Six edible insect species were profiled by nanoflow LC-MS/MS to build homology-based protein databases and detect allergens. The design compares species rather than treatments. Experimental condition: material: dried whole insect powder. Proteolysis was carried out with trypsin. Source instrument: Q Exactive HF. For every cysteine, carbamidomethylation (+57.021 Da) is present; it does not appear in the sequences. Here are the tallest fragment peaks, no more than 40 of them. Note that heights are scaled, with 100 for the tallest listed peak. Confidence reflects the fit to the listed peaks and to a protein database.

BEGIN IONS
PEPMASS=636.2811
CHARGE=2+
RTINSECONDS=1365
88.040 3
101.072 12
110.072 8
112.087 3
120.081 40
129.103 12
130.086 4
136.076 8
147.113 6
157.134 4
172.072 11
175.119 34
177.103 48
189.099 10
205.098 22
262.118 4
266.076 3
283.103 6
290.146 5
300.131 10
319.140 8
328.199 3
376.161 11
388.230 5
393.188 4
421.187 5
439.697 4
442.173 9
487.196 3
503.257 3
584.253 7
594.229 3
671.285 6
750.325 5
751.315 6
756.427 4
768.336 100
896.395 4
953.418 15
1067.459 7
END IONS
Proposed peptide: GFNGQPSYMDR, probability 99%
Modifications: none | Calculated mass: 1270.5401 Da | Error: +6.0 ppm | Share of listed intensity explained: 82% | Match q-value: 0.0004 | From protein: Cytochrome c oxidase subunit 4 (cox4, M1R0B9) | Residues: 37-47 | Observed mass: 1270.548 Da | Residues the ladder does not order: G1-F2
Peaks accounted for:
D immonium	88.040
Q immonium	101.072
R-NH3 immonium	112.087
F immonium	120.081
Y immonium	136.076
int. NG	172.072
y1	175.119
a2	177.103
b2	205.098
int. FN	262.118
y2	290.146
int. NGQ	300.131
b3	319.140
b4	376.161
y3	421.187
y7-H2O²⁺	439.697
b5-NH3	487.196
y4	584.253
y5	671.285
y6-H2O	750.325
y6-NH3	751.315
y6	768.336
y7	896.395
y8	953.418
y9	1067.459